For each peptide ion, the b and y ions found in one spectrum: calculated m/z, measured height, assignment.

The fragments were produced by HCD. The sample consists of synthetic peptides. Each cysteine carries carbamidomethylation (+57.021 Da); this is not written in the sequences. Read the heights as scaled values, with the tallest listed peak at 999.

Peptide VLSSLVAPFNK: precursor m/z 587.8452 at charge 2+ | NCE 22
147.113 24 y1
213.160 532 b2
261.156 25 y2
300.192 124 b3
387.224 94 b4
394.737 15 y7(2+)
408.224 9 y3
438.253 4 y8(2+)
481.769 65 y9(2+)
500.308 218 b5
505.277 440 y4
538.311 41 y10(2+)
576.314 494 y5
599.376 136 b6
670.413 116 b7
675.382 629 y6
788.466 123 y7
875.499 169 y8
914.535 7 b9
962.531 999 y9
1028.578 14 b10
1075.615 51 y10

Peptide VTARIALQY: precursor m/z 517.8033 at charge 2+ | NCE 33
182.081 458 y1
201.123 95 b2
306.695 87 b6(2+)
310.140 76 y2
363.237 44 b7(2+)
427.266 25 b8(2+)
428.262 103 b4
541.346 74 b5
612.383 600 b6
725.467 999 b7
763.446 27 y6
834.483 198 y7
853.525 550 b8
935.531 136 y8

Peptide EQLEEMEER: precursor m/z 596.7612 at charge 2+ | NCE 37
175.119 803 y1
258.108 278 b2
304.162 596 y2
371.193 115 b3
433.204 312 y3
564.245 742 y4
693.287 788 y5
822.330 999 y6
935.414 951 y7

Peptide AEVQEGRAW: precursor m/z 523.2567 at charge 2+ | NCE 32
201.087 912 b2
205.097 66 y1
276.134 55 y2
300.155 102 b3
373.683 81 y6(2+)
423.217 61 y7(2+)
428.214 26 b4
432.235 35 y3
489.257 470 y4
557.257 13 b5
618.299 889 y5
746.358 999 y6
770.379 48 b7
841.416 34 b8
845.426 627 y7
974.469 25 y8

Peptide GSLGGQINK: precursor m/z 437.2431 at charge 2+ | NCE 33
145.061 68 b2
147.113 71 y1
258.145 14 b3
261.156 324 y2
315.166 16 b4
365.216 25 y7(2+)
374.240 135 y3
502.298 21 y4
559.320 179 y5
616.341 999 y6
729.425 144 y7

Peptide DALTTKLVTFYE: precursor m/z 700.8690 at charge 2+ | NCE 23
148.060 238 y1
187.071 130 b2
300.155 170 b3
311.124 999 y2
401.203 108 b4
458.192 129 y3
472.277 34 b9(2+)
502.251 18 b5
545.811 85 b10(2+)
551.295 3 y9(2+)
559.240 213 y4
607.837 39 y10(2+)
627.342 58 b11(2+)
630.346 25 b6
658.308 37 y5
743.430 75 b7
771.392 21 y6
842.498 330 b8
899.487 58 y7
943.546 181 b9
1000.535 130 y8
1090.614 476 b10
1101.583 224 y9
1214.667 25 y10
1253.678 66 b11

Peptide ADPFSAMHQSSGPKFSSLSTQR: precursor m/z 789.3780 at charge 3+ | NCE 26
175.119 107 y1
187.071 65 b2
284.124 131 b3
518.225 105 b5
527.288 67 y9(2+)
575.814 79 y10(2+)
604.325 80 y11(2+)
691.357 192 y13(2+)
691.373 192 y6
720.302 69 b7
755.386 132 y14(2+)
778.405 146 y7
823.916 510 y15(2+)
889.436 412 y16(2+)
924.955 395 y17(2+)
925.474 433 y8
968.471 999 y18(2+)
1042.005 453 y19(2+)
1090.531 425 y20(2+)

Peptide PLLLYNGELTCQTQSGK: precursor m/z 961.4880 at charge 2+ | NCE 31
147.113 28 y1
204.134 70 y2
211.144 885 b2
291.166 179 y3
324.228 999 b3
419.225 88 y4
437.312 290 b4
520.273 188 y5
600.376 103 b5
648.331 92 y6
714.419 37 b6
743.336 16 y13(2+)
771.440 7 b7
808.362 217 y7
856.420 5 y15(2+)
900.483 52 b8
909.409 321 y8
1013.567 26 b9
1022.494 237 y9
1114.614 13 b10
1151.536 71 y10
1208.558 306 y11
1322.600 337 y12
1402.703 5 b12
1485.664 279 y13
1598.748 98 y14
1711.832 34 y15

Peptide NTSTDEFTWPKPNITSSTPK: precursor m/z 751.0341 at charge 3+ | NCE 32
147.113 229 y1
216.098 584 b2
244.166 857 y2
345.213 86 y3
472.756 118 y9(2+)
536.803 73 y10(2+)
585.330 370 y11(2+)
620.325 73 y6
678.370 284 y12(2+)
728.893 181 y13(2+)
802.428 230 y14(2+)
866.949 108 y15(2+)
924.462 302 y16(2+)
944.505 878 y9
974.986 420 y17(2+)
1018.502 681 y18(2+)
1072.600 77 y10
1169.652 999 y11
1355.732 99 y12

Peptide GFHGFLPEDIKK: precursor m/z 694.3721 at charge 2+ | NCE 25
147.113 98 y1
205.097 7 b2
275.208 152 y2
342.156 395 b3
388.292 186 y3
399.178 158 b4
500.730 27 b9(2+)
503.319 45 y4
523.798 5 y9(2+)
546.246 184 b5
557.272 10 b10(2+)
592.327 999 y10(2+)
621.319 8 b11(2+)
659.330 390 b6
665.861 37 y11(2+)
729.414 431 y6
756.383 8 b7
842.498 178 y7
885.425 38 b8
989.567 155 y8
1000.452 196 b9
1046.588 559 y9
1113.536 230 b10
1183.647 21 y10
1241.631 71 b11

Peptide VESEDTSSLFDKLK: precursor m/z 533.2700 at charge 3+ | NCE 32
147.113 278 y1
194.650 15 y3(2+)
229.118 667 b2
260.197 153 y2
316.150 41 b3
325.697 49 y5(2+)
382.239 39 y6(2+)
388.292 285 y3
425.755 37 y7(2+)
445.193 19 b4
469.271 63 y8(2+)
503.319 255 y4
519.795 162 y9(2+)
560.220 40 b5
577.309 268 y10(2+)
641.830 159 y11(2+)
650.387 624 y5
661.268 24 b6
685.346 999 y12(2+)
748.300 8 b7
749.867 334 y13(2+)
763.471 246 y6
835.332 7 b8
850.503 374 y7
937.535 415 y8
1038.583 227 y9
1153.610 318 y10
1282.652 37 y11

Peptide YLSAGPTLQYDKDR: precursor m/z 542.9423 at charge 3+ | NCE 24
175.119 15 y1
209.624 1 y3(2+)
277.155 124 b2
290.146 2 y2
348.669 1 y5(2+)
364.187 16 b3
412.698 1 y6(2+)
418.241 11 y3
435.224 2 b4
469.241 3 y7(2+)
492.245 5 b5
519.764 2 y8(2+)
533.268 6 y4
568.291 64 y9(2+)
596.801 171 y10(2+)
632.320 92 y11(2+)
675.836 999 y12(2+)
696.331 16 y5
732.378 90 y13(2+)
824.390 21 y6
937.474 6 y7
1038.521 4 y8
1135.574 4 y9
1192.596 3 y10